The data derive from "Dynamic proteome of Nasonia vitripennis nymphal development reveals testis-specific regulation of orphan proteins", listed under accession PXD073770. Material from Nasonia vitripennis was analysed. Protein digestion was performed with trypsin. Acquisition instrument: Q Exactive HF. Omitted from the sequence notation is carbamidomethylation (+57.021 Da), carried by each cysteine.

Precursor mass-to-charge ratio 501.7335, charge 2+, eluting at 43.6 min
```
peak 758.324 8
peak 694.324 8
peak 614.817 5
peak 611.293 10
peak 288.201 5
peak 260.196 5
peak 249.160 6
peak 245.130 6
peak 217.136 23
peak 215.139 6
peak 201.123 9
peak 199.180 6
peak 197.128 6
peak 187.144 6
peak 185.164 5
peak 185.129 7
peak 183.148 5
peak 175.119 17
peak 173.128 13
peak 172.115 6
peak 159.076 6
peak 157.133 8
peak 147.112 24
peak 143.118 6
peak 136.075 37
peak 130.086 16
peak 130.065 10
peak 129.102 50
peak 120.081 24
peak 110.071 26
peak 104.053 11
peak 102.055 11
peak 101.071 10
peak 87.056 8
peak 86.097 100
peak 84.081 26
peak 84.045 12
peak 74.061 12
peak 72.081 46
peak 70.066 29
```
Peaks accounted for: 175.119 [y_1+ +R] | 288.201 [y_2+ +L] | 611.293 [y_4+ +CY] | 758.324 [y_5+ +M[+15.9949]] | 245.130 [b_2+ +ML] | 217.136 [a_2+] | 86.097 [imm. L/I] | 104.053 [imm. M] | 136.075 [imm. Y]
Plausible peptides:
#1 MLM[+15.9949]CYLR, 99%
Modifications: oxidation on M3; Elemental formula: C42H71N11O11S3; Precursor error: +2.8 ppm; Matched intensity: 34%; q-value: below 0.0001; Stretches of unproven order: M1-L2, C4-Y5